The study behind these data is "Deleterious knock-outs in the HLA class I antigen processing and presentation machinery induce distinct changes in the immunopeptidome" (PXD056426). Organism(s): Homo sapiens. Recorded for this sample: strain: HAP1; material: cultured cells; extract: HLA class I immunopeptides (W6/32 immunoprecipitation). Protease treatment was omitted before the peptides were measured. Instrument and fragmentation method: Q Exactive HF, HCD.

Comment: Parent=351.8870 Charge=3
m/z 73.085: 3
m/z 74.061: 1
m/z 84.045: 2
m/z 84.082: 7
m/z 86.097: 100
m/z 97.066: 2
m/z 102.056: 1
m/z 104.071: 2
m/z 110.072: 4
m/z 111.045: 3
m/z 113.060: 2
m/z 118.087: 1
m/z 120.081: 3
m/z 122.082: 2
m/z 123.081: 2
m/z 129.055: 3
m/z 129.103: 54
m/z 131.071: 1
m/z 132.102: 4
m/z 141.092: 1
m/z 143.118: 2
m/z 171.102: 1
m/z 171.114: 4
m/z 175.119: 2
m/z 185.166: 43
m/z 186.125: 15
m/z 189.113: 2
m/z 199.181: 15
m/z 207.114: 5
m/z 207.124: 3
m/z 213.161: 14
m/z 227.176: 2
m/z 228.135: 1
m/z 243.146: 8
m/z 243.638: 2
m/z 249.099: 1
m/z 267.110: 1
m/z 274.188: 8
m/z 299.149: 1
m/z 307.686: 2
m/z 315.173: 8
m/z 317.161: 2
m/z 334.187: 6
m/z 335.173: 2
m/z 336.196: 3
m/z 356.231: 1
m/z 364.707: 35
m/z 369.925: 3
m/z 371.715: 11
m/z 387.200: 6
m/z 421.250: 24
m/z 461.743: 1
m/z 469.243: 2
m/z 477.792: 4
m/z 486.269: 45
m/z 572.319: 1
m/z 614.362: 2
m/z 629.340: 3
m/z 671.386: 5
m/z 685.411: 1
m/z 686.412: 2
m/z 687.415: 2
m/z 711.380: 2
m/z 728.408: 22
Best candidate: VLIGGKPDRV
Posterior probability: 0.99
PTMs: none; Bond coverage: 8 of 9; Observed mass: 1052.639 Da
Assigned peaks: 86.097 [imm(L/I)] | 486.269 [y4] | 185.166 [a2] | 364.707 [y7²⁺] | 421.250 [y8²⁺] | 728.408 [y7] | 199.181 [int. LI-CO] | 186.125 [int. GK] | 213.161 [b2] | 243.146 [int. GGK] | 274.188 [y2] | 84.082 [imm(K-NH3)] | 671.386 [y6] | 171.114 [int. IG] | 477.792 [y9²⁺] | 336.196 [y6²⁺] | 307.686 [y5²⁺] | 227.176 [int. LI] | 143.118 [int. IG-CO] | 469.243 [y4-NH3] | 243.638 [y4²⁺] | 711.380 [y7-NH3] | 614.362 [y5] | 356.231 [int. IGGK] | 228.135 [int. IGG] | 118.087 [y1]